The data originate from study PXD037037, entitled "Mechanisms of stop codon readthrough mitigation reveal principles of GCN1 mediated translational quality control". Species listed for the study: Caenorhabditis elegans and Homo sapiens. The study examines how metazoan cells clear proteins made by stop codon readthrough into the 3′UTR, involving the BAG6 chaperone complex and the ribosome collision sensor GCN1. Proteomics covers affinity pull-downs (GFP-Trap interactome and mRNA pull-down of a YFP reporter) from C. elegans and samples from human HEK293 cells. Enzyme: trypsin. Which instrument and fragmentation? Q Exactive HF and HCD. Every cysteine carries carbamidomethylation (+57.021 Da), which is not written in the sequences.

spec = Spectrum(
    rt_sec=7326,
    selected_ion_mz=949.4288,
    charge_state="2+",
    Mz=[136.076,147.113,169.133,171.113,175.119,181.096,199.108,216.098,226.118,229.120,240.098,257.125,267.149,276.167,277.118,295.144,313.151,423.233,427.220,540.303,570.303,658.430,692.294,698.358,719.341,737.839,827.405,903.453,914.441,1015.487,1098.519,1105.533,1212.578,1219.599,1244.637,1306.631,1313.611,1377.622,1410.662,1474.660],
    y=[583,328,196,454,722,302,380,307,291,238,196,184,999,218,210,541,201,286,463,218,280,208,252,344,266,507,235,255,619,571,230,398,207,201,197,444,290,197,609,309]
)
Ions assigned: int(PT-28) (171.113) | y1 (175.119) | int(PT-18) (181.096) | int(PT) (199.108) | int(TN) (216.098) | a2 (267.149) | y2 (276.167) | int(FE) (277.118) | b2 (295.144) | int(PTN) (313.151) | y3 (423.233) | y4 (570.303) | y5 (698.358) | y12(2+) (737.839) | y6 (827.405) | y7 (914.441) | y8 (1015.487) | y9-64 (1098.519) | y11-64 (1313.611) | y11 (1377.622) | y12-64 (1410.662) | y12 (1474.660)
ID: FFEPTNM(ox)TSEQFFTR 0.99
Formula: C86H120N20O27S
Calculated mass: 1896.8353 Da
Error: +4.1 ppm
Share of listed intensity explained: 63%
Backbone bonds with an ion: 11 of 14
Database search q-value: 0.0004
From protein: AP-2 complex subunit alpha (apa-2, Q22601)
Protein's organism: Caenorhabditis elegans
Neutral mass: 1896.843 Da